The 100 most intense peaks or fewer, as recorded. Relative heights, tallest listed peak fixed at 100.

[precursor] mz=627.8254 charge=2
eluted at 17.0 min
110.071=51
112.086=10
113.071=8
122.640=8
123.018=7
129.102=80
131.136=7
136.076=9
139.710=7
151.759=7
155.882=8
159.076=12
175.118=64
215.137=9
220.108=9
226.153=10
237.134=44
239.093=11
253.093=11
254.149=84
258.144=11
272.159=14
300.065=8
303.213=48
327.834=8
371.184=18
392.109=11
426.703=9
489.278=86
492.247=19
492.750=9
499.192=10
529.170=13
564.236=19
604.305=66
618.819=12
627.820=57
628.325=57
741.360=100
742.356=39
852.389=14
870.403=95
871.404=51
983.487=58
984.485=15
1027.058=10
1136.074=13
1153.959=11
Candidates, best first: {"GTILEHDGEKR": "very strong, 99%"}
Elemental formula: C52H87N17O19
Monoisotopic mass: 1253.6364 Da
Explained intensity: 73%
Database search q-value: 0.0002
Interpreted peaks:
mz,ion
175.118,y1
303.213,y2
489.278,y4
604.305,y5
741.360,y6
371.184,y6^2+
870.403,y7
983.487,y8
492.247,y8^2+
159.076,b2
272.159,b3
852.389,y7-18
426.703,y7-18^2+
254.149,b3-18
618.819,precursor-18^2+
627.820,precursor^2+
215.137,int TI
253.093,int HD
258.144,int EK
110.071,H immonium
112.086,R-17 immonium
492.750,y8^2+ isotope
628.325,precursor^2+ isotope
871.404,y7 isotope
984.485,y8 isotope

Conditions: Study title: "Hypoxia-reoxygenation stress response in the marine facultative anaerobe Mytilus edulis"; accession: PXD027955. Source species: Mytilus edulis. Recorded for this sample: material: digestive gland mitochondria; extract: phosphoprotein enrichment; treatment: normoxic control. Digested with trypsin. The mass spectrometer was Q Exactive.